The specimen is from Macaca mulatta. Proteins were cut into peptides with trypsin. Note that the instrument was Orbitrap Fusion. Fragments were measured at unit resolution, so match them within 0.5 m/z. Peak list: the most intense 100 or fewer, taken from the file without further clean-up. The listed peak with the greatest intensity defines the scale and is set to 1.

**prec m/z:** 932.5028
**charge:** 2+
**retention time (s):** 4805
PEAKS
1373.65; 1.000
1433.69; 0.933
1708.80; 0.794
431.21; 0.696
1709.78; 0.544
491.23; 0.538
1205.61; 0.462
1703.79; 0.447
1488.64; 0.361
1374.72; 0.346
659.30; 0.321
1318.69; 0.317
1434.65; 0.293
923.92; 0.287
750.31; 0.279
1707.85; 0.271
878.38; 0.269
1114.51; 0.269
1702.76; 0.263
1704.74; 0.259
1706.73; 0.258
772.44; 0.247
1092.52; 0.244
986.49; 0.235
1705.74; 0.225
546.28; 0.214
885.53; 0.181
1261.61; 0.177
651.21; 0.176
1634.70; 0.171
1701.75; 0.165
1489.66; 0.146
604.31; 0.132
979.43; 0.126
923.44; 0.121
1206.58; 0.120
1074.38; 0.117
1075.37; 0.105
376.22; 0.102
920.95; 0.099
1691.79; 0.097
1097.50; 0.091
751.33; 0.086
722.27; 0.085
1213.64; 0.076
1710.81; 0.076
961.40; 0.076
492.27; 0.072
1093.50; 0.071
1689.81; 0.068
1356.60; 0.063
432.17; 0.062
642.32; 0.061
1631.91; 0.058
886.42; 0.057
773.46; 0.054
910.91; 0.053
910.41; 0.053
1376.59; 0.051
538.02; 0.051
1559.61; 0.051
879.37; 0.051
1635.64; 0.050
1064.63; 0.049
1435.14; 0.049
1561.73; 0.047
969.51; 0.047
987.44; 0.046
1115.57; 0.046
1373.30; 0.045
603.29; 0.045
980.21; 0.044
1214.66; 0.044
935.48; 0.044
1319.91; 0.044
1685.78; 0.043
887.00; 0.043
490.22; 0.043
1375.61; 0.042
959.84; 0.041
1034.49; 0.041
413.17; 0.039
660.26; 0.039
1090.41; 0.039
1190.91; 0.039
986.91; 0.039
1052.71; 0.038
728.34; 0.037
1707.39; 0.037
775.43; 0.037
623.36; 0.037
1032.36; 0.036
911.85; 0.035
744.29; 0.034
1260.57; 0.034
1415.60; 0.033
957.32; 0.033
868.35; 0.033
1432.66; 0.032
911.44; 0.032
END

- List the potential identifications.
  1) [+304.2071]-ADC[+57.0215]VQTLLLDQQR | confident, 99%

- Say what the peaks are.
  b_1: 376.22
y_3-H2O: 413.17
y_3: 431.21
y_3 isotope: 432.17
b_2: 491.23
b_2 isotope: 492.27
y_4: 546.28
a_3: 623.36
y_5-NH3: 642.32
b_3: 651.21
y_5: 659.30
y_5 isotope: 660.26
a_4: 722.27
b_4: 750.31
b_4 isotope: 751.33
y_6: 772.44
y_6 isotope: 773.46
y_7-NH3: 868.35
b_5: 878.38
b_5 isotope: 879.37
y_7: 885.53
y_7 isotope: 886.42
precursor-H2O++: 923.44
b_6-H2O: 961.40
y_8-NH3: 969.51
b_6: 979.43
y_8: 986.49
b_7: 1092.52
b_7 isotope: 1093.50
y_9-NH3: 1097.50
y_9: 1114.51
y_9 isotope: 1115.57
b_8: 1205.61
b_8 isotope: 1206.58
y_10: 1213.64
y_10 isotope: 1214.66
b_9: 1318.69
y_11-NH3: 1356.60
y_11: 1373.65
y_11 isotope: 1374.72
b_10: 1433.69
b_10 isotope: 1434.65
y_12: 1488.64
y_12 isotope: 1489.66
b_11: 1561.73
b_12: 1689.81